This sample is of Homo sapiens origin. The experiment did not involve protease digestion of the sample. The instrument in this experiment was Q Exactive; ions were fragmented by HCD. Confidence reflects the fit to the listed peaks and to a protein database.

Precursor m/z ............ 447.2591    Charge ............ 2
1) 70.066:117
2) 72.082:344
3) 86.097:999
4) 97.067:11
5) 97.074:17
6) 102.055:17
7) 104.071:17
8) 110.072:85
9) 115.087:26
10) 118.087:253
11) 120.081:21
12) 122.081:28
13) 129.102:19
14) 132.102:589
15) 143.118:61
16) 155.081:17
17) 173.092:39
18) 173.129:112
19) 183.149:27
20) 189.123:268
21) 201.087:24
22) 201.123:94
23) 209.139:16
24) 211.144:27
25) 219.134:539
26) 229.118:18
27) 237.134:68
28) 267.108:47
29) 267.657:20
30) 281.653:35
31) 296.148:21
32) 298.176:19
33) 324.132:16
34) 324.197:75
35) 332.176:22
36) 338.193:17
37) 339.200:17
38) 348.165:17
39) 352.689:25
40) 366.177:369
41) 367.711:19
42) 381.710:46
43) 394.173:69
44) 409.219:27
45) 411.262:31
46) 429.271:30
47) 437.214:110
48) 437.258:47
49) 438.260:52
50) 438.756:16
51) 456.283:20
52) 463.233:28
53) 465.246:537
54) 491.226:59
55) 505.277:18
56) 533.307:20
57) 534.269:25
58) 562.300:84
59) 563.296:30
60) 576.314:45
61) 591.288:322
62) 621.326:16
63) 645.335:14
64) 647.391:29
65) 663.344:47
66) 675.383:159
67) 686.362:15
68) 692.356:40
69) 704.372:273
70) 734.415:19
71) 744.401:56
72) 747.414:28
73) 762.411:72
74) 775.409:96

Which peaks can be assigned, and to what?
132.102: y1 +L; 219.134: y2 +S; 429.271: y4 +PL; 229.118: b2 +VE; 366.177: b3 +H; 465.246: b4 +V; 562.300: b5 +P; 281.653: b5++; 675.383: b6 +L; 338.193: b6++; 762.411: b7 +S; 381.710: b7++; 411.262: y4-H2O; 647.391: y6-H2O; 324.197: y6-H2O++; 348.165: b3-H2O; 744.401: b7-H2O; 201.123: a2; 734.415: a7; 183.149: internal PL-CO; 209.139: internal HV-CO; 211.144: internal PL; 237.134: internal HV; 298.176: internal PLS; 463.233: internal EHVP; 70.066: imm. P; 72.082: imm. V; 86.097: imm. L/I; 102.055: imm. E; 110.072: imm. H

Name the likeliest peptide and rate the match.
VEHVPLSL, 0.99
Likely co-fragmented peptide: HEGLPGLAV, charge 2, m/z 446.75; its peaks: 118.087: y1; 189.123: y2; 267.108: b2; 324.132: b3; 437.214: b4; 456.283: y5; 534.269: b5; 591.288: b6; 704.372: b7; 775.409: b8